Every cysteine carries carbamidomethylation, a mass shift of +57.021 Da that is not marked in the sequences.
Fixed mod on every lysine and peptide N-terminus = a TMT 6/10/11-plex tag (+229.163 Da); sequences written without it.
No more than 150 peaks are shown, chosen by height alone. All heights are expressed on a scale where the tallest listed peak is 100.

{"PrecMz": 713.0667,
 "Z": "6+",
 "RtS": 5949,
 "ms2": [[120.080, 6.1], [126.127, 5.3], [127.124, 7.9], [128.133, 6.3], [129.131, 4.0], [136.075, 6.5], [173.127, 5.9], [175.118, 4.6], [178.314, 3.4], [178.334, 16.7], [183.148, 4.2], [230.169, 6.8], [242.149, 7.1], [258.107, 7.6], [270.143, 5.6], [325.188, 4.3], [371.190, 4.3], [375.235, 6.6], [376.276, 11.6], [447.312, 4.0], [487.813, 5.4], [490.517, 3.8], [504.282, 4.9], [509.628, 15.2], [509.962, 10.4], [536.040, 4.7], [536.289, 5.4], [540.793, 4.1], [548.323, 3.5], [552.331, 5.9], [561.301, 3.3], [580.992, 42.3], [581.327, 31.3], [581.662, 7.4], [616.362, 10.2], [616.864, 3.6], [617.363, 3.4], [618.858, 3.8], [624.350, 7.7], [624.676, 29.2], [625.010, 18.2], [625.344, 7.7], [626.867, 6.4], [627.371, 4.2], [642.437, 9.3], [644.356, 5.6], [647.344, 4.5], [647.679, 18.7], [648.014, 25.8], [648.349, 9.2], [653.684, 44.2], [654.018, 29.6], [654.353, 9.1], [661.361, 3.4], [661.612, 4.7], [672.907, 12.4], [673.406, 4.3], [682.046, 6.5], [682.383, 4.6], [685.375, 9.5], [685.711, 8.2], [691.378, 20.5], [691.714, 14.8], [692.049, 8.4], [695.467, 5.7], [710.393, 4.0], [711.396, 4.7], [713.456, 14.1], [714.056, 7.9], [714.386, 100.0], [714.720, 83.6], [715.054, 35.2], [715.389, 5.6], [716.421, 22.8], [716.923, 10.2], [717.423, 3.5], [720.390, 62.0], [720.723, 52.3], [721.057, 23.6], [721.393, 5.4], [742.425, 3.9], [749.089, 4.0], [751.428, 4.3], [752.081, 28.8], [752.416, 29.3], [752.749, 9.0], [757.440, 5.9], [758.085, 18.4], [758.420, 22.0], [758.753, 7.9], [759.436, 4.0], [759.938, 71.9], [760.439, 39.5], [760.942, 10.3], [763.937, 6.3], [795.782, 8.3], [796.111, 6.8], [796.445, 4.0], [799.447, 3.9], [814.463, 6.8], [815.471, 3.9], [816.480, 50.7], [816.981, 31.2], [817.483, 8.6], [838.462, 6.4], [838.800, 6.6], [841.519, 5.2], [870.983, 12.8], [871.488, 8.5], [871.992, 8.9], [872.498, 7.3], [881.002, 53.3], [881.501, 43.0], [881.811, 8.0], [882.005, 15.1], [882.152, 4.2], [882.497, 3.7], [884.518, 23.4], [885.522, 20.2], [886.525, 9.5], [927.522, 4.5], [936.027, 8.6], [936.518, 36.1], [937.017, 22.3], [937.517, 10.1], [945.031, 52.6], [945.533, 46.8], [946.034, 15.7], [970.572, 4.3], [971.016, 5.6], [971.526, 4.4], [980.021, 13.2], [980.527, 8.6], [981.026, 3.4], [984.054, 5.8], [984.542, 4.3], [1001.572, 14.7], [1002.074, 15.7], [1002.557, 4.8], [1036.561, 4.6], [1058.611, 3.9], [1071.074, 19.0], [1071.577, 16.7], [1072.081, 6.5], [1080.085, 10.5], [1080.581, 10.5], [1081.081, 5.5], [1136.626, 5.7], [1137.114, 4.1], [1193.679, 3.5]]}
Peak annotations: 175.118 -> y(1), 375.235 -> y(3), 504.282 -> y(4), 487.813 -> y(6)^2, 552.331 -> y(7)^2, 616.362 -> y(8)^2, 672.907 -> y(9)^2, 716.421 -> y(10)^2, 759.938 -> y(11)^2, 816.480 -> y(12)^2, 881.002 -> y(13)^2, 945.031 -> y(14)^2, 1001.572 -> y(15)^2, 763.937 -> b(10)^2, 509.628 -> b(10)^3, 870.983 -> b(12)^2, 580.992 -> b(12)^3, 936.518 -> b(13)^2, 624.676 -> b(13)^3, 980.021 -> b(14)^2, 653.684 -> b(14)^3, 1036.561 -> b(15)^2, 691.378 -> b(15)^3, 1080.085 -> b(16)^2, 720.390 -> b(16)^3, 1136.626 -> b(17)^2, 758.085 -> b(17)^3, 795.782 -> b(18)^3, 838.462 -> b(19)^3, 751.428 -> y(11)-NH3^2, 936.027 -> y(14)-H2O^2, 971.016 -> b(14)-H2O^2, 1071.074 -> b(16)-H2O^2, 242.149 -> internal-LQ, 258.107 -> internal-QE, 371.190 -> internal-LQE, 230.169 -> cleaved tag, 126.127 -> reporter ion, 127.124 -> reporter ion, 128.133 -> reporter ion, 129.131 -> reporter ion, 509.962 -> b(10)^3 iso1, 581.327 -> b(12)^3 iso1, 581.662 -> b(12)^3 iso2, 616.864 -> y(8)^2 iso1, 617.363 -> y(8)^2 iso2, 625.010 -> b(13)^3 iso1, 625.344 -> b(13)^3 iso2, 654.018 -> b(14)^3 iso1, 654.353 -> b(14)^3 iso2, 673.406 -> y(9)^2 iso1, 691.714 -> b(15)^3 iso1, 692.049 -> b(15)^3 iso2, 716.923 -> y(10)^2 iso1, 717.423 -> y(10)^2 iso2, 720.723 -> b(16)^3 iso1, 721.057 -> b(16)^3 iso2, 721.393 -> b(16)^3 iso3, 758.420 -> b(17)^3 iso1, 758.753 -> b(17)^3 iso2, 760.439 -> y(11)^2 iso1, 760.942 -> y(11)^2 iso2, 796.111 -> b(18)^3 iso1, 796.445 -> b(18)^3 iso2, 816.981 -> y(12)^2 iso1, 817.483 -> y(12)^2 iso2, 838.800 -> b(19)^3 iso1, 871.488 -> b(12)^2 iso1, 871.992 -> b(12)^2 iso2, 872.498 -> b(12)^2 iso3, 881.501 -> y(13)^2 iso1, 882.005 -> y(13)^2 iso2, 937.017 -> b(13)^2 iso1, 937.517 -> b(13)^2 iso2, 945.533 -> y(14)^2 iso1, 946.034 -> y(14)^2 iso2, 971.526 -> b(14)-H2O^2 iso1, 980.527 -> b(14)^2 iso1, 981.026 -> b(14)^2 iso2, 1002.074 -> y(15)^2 iso1, 1071.577 -> b(16)-H2O^2 iso1, 1072.081 -> b(16)-H2O^2 iso2, 1080.581 -> b(16)^2 iso1, 1081.081 -> b(16)^2 iso2
Peptide matches:
#1 RLESNKPAGDVDMSLSLLQEISSLQEKLEVTR	secure
Elemental formula: C176[13C]12H321N46[15N]3O60S
Calculated mass: 4272.3608 Da
Cleavages seen: 19 of 31
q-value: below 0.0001
Order taken from the database: R1-D10, V11-D12, K27-L28, V30-T31

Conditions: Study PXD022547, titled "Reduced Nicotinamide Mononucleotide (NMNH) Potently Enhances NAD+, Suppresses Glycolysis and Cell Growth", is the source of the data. Material from Homo sapiens was analysed. Conditions of this sample: material: cultured cells. The protein sample was treated with trypsin for digestion. Data were collected with HCD fragmentation on Orbitrap Fusion Lumos.